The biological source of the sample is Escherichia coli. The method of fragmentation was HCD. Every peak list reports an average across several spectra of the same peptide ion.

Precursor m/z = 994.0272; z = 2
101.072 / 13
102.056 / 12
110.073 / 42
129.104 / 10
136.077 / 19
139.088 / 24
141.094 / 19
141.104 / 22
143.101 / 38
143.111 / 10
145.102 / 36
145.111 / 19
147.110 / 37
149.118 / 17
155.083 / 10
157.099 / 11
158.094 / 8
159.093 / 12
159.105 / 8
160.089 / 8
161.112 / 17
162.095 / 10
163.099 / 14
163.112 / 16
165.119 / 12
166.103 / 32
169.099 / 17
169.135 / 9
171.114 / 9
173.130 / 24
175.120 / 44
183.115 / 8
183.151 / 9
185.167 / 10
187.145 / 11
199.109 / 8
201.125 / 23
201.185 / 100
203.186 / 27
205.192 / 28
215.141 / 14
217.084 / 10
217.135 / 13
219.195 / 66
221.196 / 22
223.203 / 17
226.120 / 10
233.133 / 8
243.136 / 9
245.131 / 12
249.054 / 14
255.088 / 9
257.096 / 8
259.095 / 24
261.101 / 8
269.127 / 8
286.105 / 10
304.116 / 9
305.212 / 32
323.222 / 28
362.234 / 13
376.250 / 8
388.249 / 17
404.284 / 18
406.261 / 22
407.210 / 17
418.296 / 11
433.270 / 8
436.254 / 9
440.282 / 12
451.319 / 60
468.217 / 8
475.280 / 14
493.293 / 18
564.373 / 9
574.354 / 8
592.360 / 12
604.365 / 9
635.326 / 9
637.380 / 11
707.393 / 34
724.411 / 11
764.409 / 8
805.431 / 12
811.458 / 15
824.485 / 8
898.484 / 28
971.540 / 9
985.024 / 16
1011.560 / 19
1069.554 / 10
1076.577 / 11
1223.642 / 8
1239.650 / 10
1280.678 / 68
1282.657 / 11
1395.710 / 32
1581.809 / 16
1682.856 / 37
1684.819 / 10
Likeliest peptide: (itraq8)-TSVN(deam)GFSALGLVEMTR
Probability correct: 0.99
Other contenders: none
PTMs: an iTRAQ 8-plex tag on the N-terminus and deamidation on N4 | Calculated mass: 1986.0399 Da | Explained intensity: 24% | Cleavages seen: 12 of 15 | Protein match: Ribonuclease G (rng, P0A9J0) | Position in protein: 375-390 | Taxon: Escherichia coli | Order not fixed by the main ion series: S7-A8, V12-E13, M14-T15
Peak annotations: 102.056 is E immonium | 158.094 is y1-NH3 | 175.120 is y1 | 305.212 is whole tag | 406.261 is b1 | 407.210 is y3 | 475.280 is b2-H2O | 493.293 is b2 | 564.373 is a3 | 574.354 is b3-H2O | 592.360 is b3 | 635.326 is y5 | 707.393 is b4 | 764.409 is b5 | 805.431 is y7 | 971.540 is y9-H2O | 985.024 is parent-H2O++ | 1069.554 is b8 | 1076.577 is y10 | 1223.642 is y11 | 1239.650 is b10 | 1280.678 is y12 | 1395.710 is y13 | 1581.809 is y15